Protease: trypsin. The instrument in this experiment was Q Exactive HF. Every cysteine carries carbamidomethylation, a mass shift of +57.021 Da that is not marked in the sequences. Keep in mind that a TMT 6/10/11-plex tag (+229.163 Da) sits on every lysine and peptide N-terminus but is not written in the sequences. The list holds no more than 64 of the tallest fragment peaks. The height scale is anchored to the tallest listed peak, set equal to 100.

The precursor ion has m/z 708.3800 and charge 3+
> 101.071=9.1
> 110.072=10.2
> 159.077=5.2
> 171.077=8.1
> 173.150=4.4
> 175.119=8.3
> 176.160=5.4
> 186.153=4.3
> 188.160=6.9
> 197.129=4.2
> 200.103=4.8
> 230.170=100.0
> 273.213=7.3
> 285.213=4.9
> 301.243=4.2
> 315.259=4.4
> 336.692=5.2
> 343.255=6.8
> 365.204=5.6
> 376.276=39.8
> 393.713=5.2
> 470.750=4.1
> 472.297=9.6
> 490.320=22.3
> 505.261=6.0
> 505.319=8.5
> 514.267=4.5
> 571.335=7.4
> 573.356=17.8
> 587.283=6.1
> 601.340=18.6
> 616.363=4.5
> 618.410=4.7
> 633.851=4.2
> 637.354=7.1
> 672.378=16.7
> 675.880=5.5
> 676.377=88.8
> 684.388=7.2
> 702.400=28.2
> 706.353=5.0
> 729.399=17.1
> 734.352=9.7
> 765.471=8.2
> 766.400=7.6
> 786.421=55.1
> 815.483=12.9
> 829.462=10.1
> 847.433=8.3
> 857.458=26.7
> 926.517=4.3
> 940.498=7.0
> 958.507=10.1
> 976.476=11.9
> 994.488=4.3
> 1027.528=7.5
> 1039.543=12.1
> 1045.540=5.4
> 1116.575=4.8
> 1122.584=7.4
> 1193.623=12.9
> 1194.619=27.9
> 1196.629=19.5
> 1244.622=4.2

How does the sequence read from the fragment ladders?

The neutral mass of the precursor (m/z 708.3800, 3+) is 2122.118 Da.

y series, read from the C-terminus, beginning at water plus a proton (19.018):
y1 376.276: +357.258 = K(+229.16)
y2 490.320: +114.044 = N
y3 637.354: +147.034 = M(+15.99)
y4 766.400: +129.046 = E
Step from the final y ion to the whole peptide (MH+): 1356.73 = a gap that this step does not resolve

b ions in order from the N-terminus, measured from a proton (1.007):
b1 343.255: +342.248 = L/I with the terminal +229.16
b2 472.297: +129.042 = E
b3 601.340: +129.043 = E
b4 672.378: +71.038 = A
b5 729.399: +57.021 = G
b6 786.421: +57.022 = G
b7 857.458: +71.037 = A
b8 958.507: +101.049 = T
b9 1045.540: +87.033 = S
b10 1116.575: +71.035 = A

Joining the ladders at b 1116.575 and y 766.400: 241.16 = possibly L/I + Q

From these steps alone: LEEAGGATSA[241.16]EM[Oxidation]NK. Each L may be isoleucine.

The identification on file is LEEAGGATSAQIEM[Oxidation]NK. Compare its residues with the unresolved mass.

The gap of 241.16 is QI, calculated 241.143.
Calculated mass 2122.098 Da; observed 2122.118 Da.

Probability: 0.90
Identified fragments:
  376.276 y1
  490.320 y2
  637.354 y3
  766.400 y4
  343.255 b1
  472.297 b2
  601.340 b3
  672.378 b4
  729.399 b5
  786.421 b6
  857.458 b7
  958.507 b8
  1045.540 b9
  1116.575 b10
  573.356 y3-CH4SO
  702.400 y4-CH4SO
  815.483 y5-CH4SO
  940.498 b8-H2O
  1027.528 b9-H2O
  315.259 a1
  829.462 a7
  101.071 Q immonium
  230.170 cleaved tag